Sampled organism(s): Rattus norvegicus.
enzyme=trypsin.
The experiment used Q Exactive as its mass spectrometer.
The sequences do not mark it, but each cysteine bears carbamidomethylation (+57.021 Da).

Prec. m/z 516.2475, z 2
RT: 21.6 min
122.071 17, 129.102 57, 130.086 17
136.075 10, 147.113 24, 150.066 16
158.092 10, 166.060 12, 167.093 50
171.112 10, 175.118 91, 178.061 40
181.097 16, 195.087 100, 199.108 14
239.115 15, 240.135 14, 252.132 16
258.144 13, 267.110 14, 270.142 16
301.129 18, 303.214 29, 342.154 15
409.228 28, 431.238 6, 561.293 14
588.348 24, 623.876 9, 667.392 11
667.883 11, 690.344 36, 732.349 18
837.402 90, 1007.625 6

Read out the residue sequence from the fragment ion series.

Precursor m/z = 516.2475, charge = 2+, neutral mass = 1030.480 Da.

The y series goes from the C-terminus, and its starting value is water plus a proton (19.018):
y1 175.118: +156.100 = R
y2 303.214: +128.096 = K
y4 561.293: +258.079 = perhaps E + E
y5 690.344: +129.051 = E
y6 837.402: +147.058 = F
MH+ exceeds the last y ion by 194.09, corresponding to a gap (could be G + H, or P + P, in either order)

b ions in order from the N-terminus, measured from a proton (1.007):
b2 195.087: +194.080 = a gap (could be G + H, in either order)
b3 342.154: +147.067 = F

Putting the steps together: [194.080]FE[258.079]KR. This is not a full sequence.

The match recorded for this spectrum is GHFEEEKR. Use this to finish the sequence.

194.080: GH, 194.080 by calculation
258.079: EE, 258.085 by calculation
Calculated mass 1030.483 Da; observed 1030.480 Da.

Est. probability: 0.99
Ion assignments: y1-NH3 at 158.092 | a2 at 167.093 | y1 at 175.118 | b2 at 195.087 | internal EK-H2O at 240.135 | internal EK at 258.144 | y2 at 303.214 | b3 at 342.154 | y4 at 561.293 | y5 at 690.344 | y6 at 837.402